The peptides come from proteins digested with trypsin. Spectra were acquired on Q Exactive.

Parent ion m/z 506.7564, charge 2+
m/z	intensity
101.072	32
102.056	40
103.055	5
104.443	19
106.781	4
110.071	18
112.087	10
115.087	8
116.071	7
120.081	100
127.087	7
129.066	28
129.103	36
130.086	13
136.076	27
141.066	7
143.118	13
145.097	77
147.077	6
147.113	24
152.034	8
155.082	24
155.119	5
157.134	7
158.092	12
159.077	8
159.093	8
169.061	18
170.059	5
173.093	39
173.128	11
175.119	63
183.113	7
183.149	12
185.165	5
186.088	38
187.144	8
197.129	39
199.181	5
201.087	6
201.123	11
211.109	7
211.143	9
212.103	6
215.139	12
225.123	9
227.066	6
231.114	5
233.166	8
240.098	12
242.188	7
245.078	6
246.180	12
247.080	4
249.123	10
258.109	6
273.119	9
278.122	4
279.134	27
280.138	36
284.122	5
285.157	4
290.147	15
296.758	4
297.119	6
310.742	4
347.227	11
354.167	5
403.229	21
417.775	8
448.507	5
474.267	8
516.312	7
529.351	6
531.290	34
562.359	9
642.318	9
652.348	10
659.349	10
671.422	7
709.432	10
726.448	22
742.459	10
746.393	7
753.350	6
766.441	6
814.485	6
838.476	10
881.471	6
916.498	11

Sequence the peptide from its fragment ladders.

Precursor m/z = 506.7564, charge = 2+, neutral mass = 1011.498 Da.

Here is the y series, read from the C-terminus and starting from water plus a proton (19.018):
y1 175.119: +156.101 = R
y2 290.147: +115.028 = D
y3 403.229: +113.082 = L/I
y4 474.267: +71.038 = A
y5 531.290: +57.023 = G
y6 659.349: +128.059 = Q
Whole peptide (MH+) minus the last y ion: 353.16 = an unresolved gap

For the b series, read from the N-terminus and start from a proton (1.007):
b? 225.123: +224.116 = an unresolved gap
b? 354.167: +129.044 = E

Combined: <224.116>EQGALDR. These steps give only the mass of each gap. L = Leu or Ile.

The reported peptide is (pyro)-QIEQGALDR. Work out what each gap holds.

The gap of 224.116 is (pyro)-QI, calculated 224.116.
Peptide mass: 1011.499 Da (calculated).

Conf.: very strong
Peak identities:
101.07 → immonium Q
102.06 → immonium E
112.09 → immonium R-17
158.09 → y1-17
175.12 → y1
197.13 → a2
225.12 → b2
273.12 → y2-17
290.15 → y2
354.17 → b3
403.23 → y3
474.27 → y4
531.29 → y5
642.32 → y6-17
659.35 → y6